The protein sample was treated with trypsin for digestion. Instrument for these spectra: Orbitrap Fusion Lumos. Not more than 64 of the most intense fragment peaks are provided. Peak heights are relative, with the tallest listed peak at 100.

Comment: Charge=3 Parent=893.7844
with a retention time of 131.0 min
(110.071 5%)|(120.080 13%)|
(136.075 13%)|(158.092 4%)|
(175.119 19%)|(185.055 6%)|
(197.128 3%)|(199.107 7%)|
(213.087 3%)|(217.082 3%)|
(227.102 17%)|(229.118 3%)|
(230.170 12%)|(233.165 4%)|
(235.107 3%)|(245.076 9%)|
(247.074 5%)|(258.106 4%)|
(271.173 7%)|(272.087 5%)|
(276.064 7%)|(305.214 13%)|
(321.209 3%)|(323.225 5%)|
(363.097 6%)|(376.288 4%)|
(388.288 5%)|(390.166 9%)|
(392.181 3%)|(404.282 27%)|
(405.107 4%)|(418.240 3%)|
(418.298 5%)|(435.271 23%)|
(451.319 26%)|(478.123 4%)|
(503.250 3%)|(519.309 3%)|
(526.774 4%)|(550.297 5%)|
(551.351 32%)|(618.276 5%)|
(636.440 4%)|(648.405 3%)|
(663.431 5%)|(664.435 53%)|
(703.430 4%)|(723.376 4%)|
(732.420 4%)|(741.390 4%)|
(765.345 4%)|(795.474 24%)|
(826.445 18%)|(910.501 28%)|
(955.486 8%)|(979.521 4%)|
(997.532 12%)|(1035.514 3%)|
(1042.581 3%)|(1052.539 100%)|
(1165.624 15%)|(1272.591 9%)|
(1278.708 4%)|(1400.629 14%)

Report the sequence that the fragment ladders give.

Since the precursor at m/z 893.7844 has charge 3+, its neutral mass is 2678.331 Da.

y series, C-terminal residue first, counted from water plus a proton (19.018):
y1 175.119: +156.101 = R
y3 435.271: +260.152 = tentatively F + L/I, order unknown
y4 550.297: +115.026 = a gap consistent with D
y6 826.445: +276.148 = tentatively L/I + Y, order unknown
y7 955.486: +129.041 = E
y8 1052.539: +97.053 = P
y9 1165.624: +113.085 = L/I
y10 1278.708: +113.084 = L/I
Step from the last y ion to MH+: 1400.63 = residues not identified by this step

From the N-terminus, the b series, with one proton (1.007) as its origin:
b1 404.282: +403.275 = V with the terminal +304.21
b2 551.351: +147.069 = F
b3 664.435: +113.084 = L/I
b4 795.474: +131.039 = M
b5 910.501: +115.027 = D
b6 997.532: +87.031 = S
b8 1272.591: +275.059 = tentatively C(+57.02) + D, order unknown

Joining the ladders at b 1272.591 and y 1278.708: 129.05 = E

Combined: [TMTpro]-VFLMDS[275.059 Da]ELLPE[276.148 Da][115.026 Da][260.152 Da]R. These steps give only the mass of each gap. Each L may be isoleucine.

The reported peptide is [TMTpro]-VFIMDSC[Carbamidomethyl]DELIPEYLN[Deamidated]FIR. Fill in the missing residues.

275.059 Da is C[Carbamidomethyl]D, whose residues add up to 275.058.
276.148 Da is YL, whose residues add up to 276.147.
115.026 Da is N[Deamidated], whose residues add up to 115.027.
260.152 Da is FI, whose residues add up to 260.152.
Total: 2678.330 Da calculated, 2678.331 Da from the precursor.

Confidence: very high
Fragment assignments: imm F 120.080; imm Y 136.075; y(1)-NH3 158.092; y(1) 175.119; PE-CO internal 199.107; DE-CO internal 217.082; PE internal 227.102; LN[Deamidated] internal 229.118; DE internal 245.076; MD internal 247.074; y(2)-NH3 271.173; C[Carbamidomethyl]D internal 276.064; cleaved tag 305.214; DSC[Carbamidomethyl] internal 363.097; a(1) 376.288; PEY internal 390.166; YLN[Deamidated] internal 392.181; b(1) 404.282; C[Carbamidomethyl]DE internal 405.107; y(3)-NH3 418.240; y(3) 435.271; DSC[Carbamidomethyl]D internal 478.123; IPEY internal 503.250; y(8)++ 526.774; y(4) 550.297; b(2) 551.351; PEYLN[Deamidated] internal 618.276; a(3) 636.440; b(3) 664.435; PEYLN[Deamidated]F internal 765.345; b(4) 795.474; y(6) 826.445; b(5) 910.501; y(7) 955.486; b(6)-H2O 979.521; b(6) 997.532; y(8)-NH3 1035.514; y(8) 1052.539; y(9) 1165.624; b(8) 1272.591; y(10) 1278.708